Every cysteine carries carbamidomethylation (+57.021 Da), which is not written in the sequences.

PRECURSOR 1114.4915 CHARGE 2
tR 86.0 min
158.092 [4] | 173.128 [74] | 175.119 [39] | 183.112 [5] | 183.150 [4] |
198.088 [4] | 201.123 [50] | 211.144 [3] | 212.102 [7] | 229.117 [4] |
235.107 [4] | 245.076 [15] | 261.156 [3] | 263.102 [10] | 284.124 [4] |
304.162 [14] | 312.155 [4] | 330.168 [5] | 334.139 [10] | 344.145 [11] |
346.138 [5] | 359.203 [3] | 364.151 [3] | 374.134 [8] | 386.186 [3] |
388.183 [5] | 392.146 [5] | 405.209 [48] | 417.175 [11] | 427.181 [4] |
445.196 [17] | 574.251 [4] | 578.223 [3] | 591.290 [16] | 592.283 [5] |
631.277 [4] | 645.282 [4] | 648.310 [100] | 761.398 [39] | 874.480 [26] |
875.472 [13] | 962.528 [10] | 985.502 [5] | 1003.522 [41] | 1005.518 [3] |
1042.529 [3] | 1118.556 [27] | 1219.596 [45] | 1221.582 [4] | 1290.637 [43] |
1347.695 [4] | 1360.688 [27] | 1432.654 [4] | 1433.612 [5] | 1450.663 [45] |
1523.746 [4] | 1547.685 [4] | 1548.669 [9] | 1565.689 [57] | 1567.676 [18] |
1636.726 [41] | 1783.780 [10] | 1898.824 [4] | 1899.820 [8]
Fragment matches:
175.119 → y1 +R
304.162 → y2 +E
405.209 → y3 +T
591.290 → y4 +W
648.310 → y5 +G
761.398 → y6 +I
874.480 → y7 +L
1003.522 → y8 +E
1118.556 → y9 +D
1219.596 → y10 +T
1290.637 → y11 +A
1450.663 → y12 +C
1565.689 → y13 +D
1636.726 → y14 +A
1898.824 → y16 +DF
201.123 → b2 +TV
330.168 → b3 +E
445.196 → b4 +D
158.092 → y1-NH3
388.183 → y3-NH3
985.502 → y8-H2O
1432.654 → y12-H2O
1547.685 → y13-H2O
1548.669 → y13-NH3
183.112 → b2-H2O
312.155 → b3-H2O
427.181 → b4-H2O
574.251 → b5-H2O
645.282 → b6-H2O
173.128 → a2
229.117 → internal VE
235.107 → internal DF-CO
245.076 → internal ED
263.102 → internal DF
334.139 → internal DFA
344.145 → internal VED
374.134 → internal EDF-H2O
392.146 → internal EDF
417.175 → internal WTE
1899.820 → y16+i
Potential peptides:
  TVEDFADCATDELIGWTER, probability 99%
Modifications: only the fixed ones
Elemental formula: C95H142N24O36S
Precursor error: -2.5 ppm
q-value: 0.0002
Protein match: Transcription termination/antitermination protein NusA (nusA, A0A1I7NTK1)
Residues the ladder does not order: T1-V2

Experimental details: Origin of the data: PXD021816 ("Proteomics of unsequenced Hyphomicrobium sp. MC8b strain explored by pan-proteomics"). The sample was prepared from Hyphomicrobium sp. MC8b. Proteins were proteolysed with trypsin. The instrument used was Q Exactive HF.